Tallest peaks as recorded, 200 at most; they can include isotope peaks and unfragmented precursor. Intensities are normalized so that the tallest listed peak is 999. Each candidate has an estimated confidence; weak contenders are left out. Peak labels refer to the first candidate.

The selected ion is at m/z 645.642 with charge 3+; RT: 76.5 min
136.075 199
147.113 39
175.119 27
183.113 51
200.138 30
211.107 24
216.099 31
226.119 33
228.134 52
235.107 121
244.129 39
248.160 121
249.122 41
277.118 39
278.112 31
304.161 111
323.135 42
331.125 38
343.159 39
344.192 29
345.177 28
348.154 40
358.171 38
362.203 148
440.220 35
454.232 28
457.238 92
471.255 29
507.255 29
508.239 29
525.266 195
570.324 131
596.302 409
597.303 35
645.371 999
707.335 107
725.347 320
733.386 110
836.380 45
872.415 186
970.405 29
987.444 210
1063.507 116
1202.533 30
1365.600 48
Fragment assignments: 147.113 -> y1 +K, 248.160 -> y2 +T, 362.203 -> y3 +N, 525.266 -> y4 +Y, 596.302 -> y5 +A, 725.347 -> y6 +E, 872.415 -> y7 +F, 987.444 -> y8 +D, 1202.533 -> y10 +SQ, 1365.600 -> y11 +Y, 228.134 -> b2 +LN, 343.159 -> b3 +D, 471.255 -> b4 +K, 570.324 -> b5 +V, 733.386 -> b6 +Y, 1063.507 -> b9 +SQD, 344.192 -> y3-H2O, 345.177 -> y3-NH3, 507.255 -> y4-H2O, 508.239 -> y4-NH3, 707.335 -> y6-H2O, 970.405 -> y8-NH3, 211.107 -> b2-NH3, 454.232 -> b4-NH3, 200.138 -> a2, 216.099 -> internal SQ, 235.107 -> internal AY, 244.129 -> internal DK, 249.122 -> internal FE-CO, 277.118 -> internal FE, 278.112 -> internal YN, 331.125 -> internal SQD, 348.154 -> internal FEA, 358.171 -> internal NDK, 457.238 -> internal NDKV, 136.075 -> Y immonium, 597.303 -> y5 iso1
Proposed peptide: LNDKVYSQDFEAYNTK (confidence 99%)
Elemental formula: C86H127N21O30 | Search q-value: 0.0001

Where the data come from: Enzymatic digestion was performed using trypsin. Mass spectrometer used: Q Exactive Plus.